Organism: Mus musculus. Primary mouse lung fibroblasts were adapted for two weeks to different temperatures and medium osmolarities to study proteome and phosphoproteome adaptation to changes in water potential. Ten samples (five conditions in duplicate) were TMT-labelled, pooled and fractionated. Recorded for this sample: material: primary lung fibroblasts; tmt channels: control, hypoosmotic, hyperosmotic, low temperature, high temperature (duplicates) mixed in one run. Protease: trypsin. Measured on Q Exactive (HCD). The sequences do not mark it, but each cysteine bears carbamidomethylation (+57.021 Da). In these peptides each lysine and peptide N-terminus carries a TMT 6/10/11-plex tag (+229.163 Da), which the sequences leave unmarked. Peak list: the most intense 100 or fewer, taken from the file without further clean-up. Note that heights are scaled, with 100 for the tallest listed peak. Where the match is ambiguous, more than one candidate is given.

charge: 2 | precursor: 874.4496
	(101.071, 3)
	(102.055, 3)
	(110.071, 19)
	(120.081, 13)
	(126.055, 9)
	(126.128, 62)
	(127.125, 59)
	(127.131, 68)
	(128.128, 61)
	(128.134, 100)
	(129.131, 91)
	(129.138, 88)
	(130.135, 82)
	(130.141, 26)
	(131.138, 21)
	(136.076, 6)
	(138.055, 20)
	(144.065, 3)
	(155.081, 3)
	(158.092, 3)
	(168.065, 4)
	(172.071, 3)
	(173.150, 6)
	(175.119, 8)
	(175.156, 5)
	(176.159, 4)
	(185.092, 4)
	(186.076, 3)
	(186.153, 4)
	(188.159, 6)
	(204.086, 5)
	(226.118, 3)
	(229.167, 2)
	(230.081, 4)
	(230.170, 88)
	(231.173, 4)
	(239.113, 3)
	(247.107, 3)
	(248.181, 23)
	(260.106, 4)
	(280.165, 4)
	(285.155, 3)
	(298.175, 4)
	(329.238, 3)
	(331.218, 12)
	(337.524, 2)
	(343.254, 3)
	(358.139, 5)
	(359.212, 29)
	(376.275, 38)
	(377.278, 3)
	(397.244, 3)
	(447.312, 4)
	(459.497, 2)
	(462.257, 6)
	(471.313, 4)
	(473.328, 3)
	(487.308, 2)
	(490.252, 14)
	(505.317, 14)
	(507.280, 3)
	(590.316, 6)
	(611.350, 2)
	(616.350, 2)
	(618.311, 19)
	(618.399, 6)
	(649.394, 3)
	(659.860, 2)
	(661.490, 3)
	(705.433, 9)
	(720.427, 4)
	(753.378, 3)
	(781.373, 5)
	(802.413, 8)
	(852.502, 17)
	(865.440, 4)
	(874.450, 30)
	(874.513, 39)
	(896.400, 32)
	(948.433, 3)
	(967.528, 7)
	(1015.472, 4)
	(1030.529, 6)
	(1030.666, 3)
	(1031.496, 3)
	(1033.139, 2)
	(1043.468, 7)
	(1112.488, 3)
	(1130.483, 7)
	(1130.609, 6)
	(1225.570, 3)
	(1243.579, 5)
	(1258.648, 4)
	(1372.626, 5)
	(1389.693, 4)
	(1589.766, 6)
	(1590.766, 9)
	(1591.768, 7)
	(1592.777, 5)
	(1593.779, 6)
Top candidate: EMQYDFSLEK (prob. 99%)
PTMs: only the fixed ones; Molecular formula: C73[13C]8H124N14[15N]2O24S; Source protein: Ubiquitin-associated protein 1 (Ubap1, Q8BH48); Protein's organism: Mus musculus; Order not fixed by the main ion series: none
Ions assigned: y1 at 376.275 | y2 at 505.317 | y3 at 618.399 | y4 at 705.433 | y5 at 852.502 | y6 at 967.528 | y8 at 1258.648 | y9 at 1389.693 | b1 at 359.212 | b2 at 490.252 | b3 at 618.311 | b4 at 781.373 | b5 at 896.400 | b6 at 1043.468 | b8 at 1243.579 | b9 at 1372.626 | y2-H2O at 487.308 | b7-H2O at 1112.488 | b8-H2O at 1225.570 | a1 at 331.218 | a2 at 462.257 | a3 at 590.316 | a4 at 753.378 | a6 at 1015.472 | precursor-H2O++ at 865.440 | precursor++ at 874.450 | internal MQ at 260.106 | imm Q at 101.071 | imm E at 102.055 | imm F at 120.081 | imm Y at 136.076 | whole tag at 230.170 | reporter ion at 126.128 | reporter ion at 127.125 | reporter ion at 127.131 | reporter ion at 128.128 | reporter ion at 128.134 | reporter ion at 129.131 | reporter ion at 129.138 | reporter ion at 130.135 | reporter ion at 130.141 | reporter ion at 131.138 | whole tag M+1 at 231.173 | y1 M+1 at 377.278